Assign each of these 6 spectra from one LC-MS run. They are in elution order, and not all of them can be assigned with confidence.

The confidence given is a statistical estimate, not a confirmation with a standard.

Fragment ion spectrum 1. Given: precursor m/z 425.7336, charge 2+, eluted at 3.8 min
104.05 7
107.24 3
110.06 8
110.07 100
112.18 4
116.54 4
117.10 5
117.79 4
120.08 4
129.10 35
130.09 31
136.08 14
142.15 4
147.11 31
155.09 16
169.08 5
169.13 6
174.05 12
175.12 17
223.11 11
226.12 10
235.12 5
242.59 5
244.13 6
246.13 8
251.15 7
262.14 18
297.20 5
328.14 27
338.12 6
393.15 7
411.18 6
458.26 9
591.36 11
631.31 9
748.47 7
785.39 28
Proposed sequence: not identified

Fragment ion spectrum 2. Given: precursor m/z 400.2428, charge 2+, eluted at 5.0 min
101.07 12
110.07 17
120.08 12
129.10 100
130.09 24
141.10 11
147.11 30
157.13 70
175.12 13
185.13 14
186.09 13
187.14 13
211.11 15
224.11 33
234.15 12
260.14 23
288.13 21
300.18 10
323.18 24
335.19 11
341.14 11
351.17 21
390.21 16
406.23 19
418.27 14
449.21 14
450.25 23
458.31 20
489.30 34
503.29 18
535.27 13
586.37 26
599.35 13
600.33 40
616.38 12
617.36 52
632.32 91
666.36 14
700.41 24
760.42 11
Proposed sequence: unknown

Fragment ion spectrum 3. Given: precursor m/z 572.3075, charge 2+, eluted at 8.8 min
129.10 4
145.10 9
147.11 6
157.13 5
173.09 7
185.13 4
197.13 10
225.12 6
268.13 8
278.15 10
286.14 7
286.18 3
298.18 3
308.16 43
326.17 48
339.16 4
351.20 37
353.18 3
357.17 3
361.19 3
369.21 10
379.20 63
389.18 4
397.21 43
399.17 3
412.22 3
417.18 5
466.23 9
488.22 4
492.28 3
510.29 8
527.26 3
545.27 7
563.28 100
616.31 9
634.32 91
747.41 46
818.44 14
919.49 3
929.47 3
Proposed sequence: unidentified

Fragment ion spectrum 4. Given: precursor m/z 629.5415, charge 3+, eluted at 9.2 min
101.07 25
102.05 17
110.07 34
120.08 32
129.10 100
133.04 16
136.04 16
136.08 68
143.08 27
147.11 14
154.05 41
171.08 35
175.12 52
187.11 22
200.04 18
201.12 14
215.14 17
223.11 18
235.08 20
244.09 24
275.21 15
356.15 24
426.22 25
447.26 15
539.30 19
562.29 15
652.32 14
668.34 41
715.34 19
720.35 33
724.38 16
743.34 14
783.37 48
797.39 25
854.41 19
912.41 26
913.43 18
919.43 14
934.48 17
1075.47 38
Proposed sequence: no peptide assigned

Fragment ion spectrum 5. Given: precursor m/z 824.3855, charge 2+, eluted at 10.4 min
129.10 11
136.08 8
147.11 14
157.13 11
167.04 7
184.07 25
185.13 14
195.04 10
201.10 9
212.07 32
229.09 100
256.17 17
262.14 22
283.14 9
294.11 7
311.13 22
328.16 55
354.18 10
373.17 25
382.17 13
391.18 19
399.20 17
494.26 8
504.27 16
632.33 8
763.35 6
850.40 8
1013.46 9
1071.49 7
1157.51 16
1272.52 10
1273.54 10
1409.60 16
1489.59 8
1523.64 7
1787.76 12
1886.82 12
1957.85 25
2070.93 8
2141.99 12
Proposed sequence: not identified

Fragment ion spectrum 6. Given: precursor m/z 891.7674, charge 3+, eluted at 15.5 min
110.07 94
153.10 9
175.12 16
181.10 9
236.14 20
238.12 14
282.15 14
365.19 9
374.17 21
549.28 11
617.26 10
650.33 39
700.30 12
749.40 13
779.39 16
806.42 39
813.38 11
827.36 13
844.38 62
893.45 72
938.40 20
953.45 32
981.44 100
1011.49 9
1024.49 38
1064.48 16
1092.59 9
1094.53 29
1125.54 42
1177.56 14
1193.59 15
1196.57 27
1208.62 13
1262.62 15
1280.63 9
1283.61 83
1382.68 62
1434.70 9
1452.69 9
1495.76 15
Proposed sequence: no reliable match

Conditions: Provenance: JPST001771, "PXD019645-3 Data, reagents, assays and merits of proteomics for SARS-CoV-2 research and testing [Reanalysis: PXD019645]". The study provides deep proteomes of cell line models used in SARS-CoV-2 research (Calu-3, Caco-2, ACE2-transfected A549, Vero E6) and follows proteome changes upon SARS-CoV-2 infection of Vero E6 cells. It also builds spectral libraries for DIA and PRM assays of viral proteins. Recorded for this sample: material: cells. enzyme=trypsin. The spectra were recorded on Orbitrap Fusion Lumos.